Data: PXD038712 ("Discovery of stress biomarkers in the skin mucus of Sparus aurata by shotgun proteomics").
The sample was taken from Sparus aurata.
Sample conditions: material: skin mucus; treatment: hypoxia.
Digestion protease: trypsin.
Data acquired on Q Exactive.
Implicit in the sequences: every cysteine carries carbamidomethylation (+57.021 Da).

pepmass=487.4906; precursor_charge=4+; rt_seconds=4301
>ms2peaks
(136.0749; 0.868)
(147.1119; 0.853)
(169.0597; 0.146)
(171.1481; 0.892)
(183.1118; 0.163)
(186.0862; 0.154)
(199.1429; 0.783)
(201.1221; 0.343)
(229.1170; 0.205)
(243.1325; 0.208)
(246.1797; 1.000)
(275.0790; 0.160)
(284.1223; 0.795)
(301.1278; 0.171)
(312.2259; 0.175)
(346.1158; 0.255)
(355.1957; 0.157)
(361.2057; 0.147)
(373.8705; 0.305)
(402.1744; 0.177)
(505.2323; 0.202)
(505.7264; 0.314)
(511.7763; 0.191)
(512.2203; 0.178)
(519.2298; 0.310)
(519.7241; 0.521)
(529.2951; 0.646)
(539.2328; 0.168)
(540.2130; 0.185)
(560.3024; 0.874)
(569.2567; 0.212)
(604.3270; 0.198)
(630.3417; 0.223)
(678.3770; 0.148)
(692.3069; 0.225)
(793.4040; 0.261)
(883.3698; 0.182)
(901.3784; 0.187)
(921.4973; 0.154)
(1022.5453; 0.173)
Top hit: QGAYHPYTHVYTPADVK
Confidence in the match: 90%
Mods: none | Elemental formula: C90H127N23O26 | Calculated monoisotopic mass: 1945.9323 Da | Share of listed intensity explained: 52% | Cleavages seen: 7 of 16 | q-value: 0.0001 | Source protein: Beta-hexosaminidase (HEXB, A0A671W3X0) | Position in protein: 252-268 | Taxon: Sparus aurata | Observed mass: 1945.933 Da | Order taken from the database: Q1-G2, A3-V10, P13-A14
What each peak is: y2 (246.1797), immonium Y (136.0749), y1 (147.1119), PAD internal (284.1223), y5 (529.2951), b9-NH3 2+ (519.7241), b9-H2O 2+ (519.2298), y7 (793.4040), y6 (630.3417), b10-NH3 2+ (569.2567), b8-NH3 (901.3784), b5-NH3 (540.2130), b4-H2O (402.1744), YH internal (301.1278), b5-H2O (539.2328), b2 (186.0862), y3 (361.2057), b2-NH3 (169.0597)